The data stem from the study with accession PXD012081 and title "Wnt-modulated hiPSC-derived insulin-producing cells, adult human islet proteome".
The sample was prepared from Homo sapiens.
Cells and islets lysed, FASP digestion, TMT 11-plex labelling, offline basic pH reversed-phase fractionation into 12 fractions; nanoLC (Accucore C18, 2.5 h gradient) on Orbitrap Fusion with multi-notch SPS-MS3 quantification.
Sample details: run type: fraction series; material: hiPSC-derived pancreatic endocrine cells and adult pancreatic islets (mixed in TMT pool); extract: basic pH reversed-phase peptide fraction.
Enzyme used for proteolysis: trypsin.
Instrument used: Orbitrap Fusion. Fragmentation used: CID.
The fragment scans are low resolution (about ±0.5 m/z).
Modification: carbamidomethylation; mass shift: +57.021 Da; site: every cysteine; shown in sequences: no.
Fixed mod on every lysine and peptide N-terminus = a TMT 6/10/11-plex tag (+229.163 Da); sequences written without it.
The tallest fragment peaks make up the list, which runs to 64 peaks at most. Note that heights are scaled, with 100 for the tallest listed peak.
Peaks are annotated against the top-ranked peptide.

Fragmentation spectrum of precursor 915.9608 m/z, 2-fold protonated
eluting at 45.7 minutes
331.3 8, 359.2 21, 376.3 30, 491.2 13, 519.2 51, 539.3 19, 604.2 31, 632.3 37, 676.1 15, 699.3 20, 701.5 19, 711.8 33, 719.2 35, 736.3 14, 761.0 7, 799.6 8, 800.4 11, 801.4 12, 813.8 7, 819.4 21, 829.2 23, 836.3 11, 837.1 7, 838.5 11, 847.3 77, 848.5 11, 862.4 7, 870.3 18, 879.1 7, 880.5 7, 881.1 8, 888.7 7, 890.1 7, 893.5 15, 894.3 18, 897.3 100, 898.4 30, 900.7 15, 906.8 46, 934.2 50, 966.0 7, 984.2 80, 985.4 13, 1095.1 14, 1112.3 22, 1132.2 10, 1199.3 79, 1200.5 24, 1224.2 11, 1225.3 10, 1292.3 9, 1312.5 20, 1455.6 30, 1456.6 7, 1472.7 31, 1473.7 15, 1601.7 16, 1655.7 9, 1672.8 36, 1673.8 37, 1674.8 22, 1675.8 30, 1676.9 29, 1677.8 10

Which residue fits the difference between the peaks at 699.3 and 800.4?
The peaks are 101.1 apart, matching threonine (T) with residue mass 101.0.

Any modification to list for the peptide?
None to report.

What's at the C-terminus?
Lysine, K.

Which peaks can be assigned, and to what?
376.3,y(1) +K
539.3,y(2) +Y
699.3,y(3) +C
800.4,y(4) +T
897.3,y(5) +P
984.2,y(6) +S
1112.3,y(7) +Q
1199.3,y(8) +S
1312.5,y(9) +I
1472.7,y(10) +C
519.2,b(2) +EC
632.3,b(3) +I
719.2,b(4) +S
847.3,b(5) +Q
934.2,b(6) +S
1132.2,b(8) +PT
1292.3,b(9) +C
1455.6,b(10) +Y
879.1,y(5)-H2O
880.5,y(5)-NH3
829.2,b(5)-H2O
331.3,a(1)
491.2,a(2)
604.2,a(3)
359.2,b(1) or y(1)-NH3
906.8,precursor-H2O++
898.4,y(5) M+1
1200.5,y(8) M+1
1456.6,b(10) M+1
1473.7,y(10) M+1

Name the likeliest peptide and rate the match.
ECISQSPTCYK (almost certain)

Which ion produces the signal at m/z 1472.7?
m/z 1472.7 = y(10); the last 10 residues (CISQSPTCYK), charge 1+.

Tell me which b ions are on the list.
b2, b3, b4, b5, b6, b8, b9 and b10.